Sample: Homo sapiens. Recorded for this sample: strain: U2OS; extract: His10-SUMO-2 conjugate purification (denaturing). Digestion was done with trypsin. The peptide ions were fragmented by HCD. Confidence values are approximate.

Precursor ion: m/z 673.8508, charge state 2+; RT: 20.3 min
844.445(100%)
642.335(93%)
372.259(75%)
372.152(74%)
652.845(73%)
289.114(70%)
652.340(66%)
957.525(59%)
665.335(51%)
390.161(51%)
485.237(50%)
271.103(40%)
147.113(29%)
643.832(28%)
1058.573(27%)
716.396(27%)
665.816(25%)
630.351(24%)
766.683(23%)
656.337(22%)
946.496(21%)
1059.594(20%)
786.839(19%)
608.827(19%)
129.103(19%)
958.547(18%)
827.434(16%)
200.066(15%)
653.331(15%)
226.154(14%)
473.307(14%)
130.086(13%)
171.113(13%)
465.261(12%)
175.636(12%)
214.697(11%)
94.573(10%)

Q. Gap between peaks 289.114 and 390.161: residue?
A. The spacing comes out at 101.047. That corresponds to threonine (T), residue mass 101.048.

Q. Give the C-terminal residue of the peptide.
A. Lysine (K)

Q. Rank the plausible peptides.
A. (carb)-SSATIQNETPKK - 99%

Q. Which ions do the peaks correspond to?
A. 129.103: y1-H2O; 130.086: y1-NH3; 147.113: y1; 200.066: b2-H2O; 226.154: int PK; 271.103: b3-H2O; 289.114: b3; 372.152: b4-H2O; 372.259: y3; 390.161: b4; 473.307: y4; 485.237: b5-H2O; 608.827: y11 2+; 665.335: p-NH3 2+; 716.396: y6; 827.434: y7-NH3; 844.445: y7; 957.525: y8; 1058.573: y9

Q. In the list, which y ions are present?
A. y1, y3, y4, y6, y7, y8, y9 and y11.